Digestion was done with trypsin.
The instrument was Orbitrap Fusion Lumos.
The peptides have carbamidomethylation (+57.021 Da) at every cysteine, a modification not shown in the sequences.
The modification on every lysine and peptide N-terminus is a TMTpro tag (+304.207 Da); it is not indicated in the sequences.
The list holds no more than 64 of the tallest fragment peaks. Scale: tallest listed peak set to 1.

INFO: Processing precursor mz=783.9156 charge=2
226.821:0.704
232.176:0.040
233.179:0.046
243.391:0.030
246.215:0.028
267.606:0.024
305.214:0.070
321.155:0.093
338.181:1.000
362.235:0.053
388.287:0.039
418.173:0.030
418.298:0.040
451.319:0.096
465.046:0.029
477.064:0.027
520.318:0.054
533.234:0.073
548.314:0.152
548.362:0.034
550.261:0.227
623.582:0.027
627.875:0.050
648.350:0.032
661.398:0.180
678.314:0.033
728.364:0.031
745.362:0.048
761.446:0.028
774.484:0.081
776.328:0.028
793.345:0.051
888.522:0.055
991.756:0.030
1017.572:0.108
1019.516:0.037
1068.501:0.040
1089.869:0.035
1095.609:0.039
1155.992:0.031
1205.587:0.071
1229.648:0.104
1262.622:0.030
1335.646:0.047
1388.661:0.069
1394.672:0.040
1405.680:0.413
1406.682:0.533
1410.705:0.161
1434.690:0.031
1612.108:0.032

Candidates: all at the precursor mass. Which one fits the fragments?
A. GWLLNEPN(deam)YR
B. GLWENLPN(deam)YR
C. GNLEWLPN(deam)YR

A - GWLLNEPN(deam)YR.

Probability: 99%
Matched peaks: 305.214 [whole tag] | 321.155 [y2-NH3] | 338.181 [y2] | 362.235 [b1] | 520.318 [a2] | 533.234 [y4-NH3] | 548.314 [b2] | 550.261 [y4] | 661.398 [b3] | 774.484 [b4] | 793.345 [y6] | 888.522 [b5] | 1017.572 [b6] | 1019.516 [y8] | 1205.587 [y9] | 1229.648 [b8]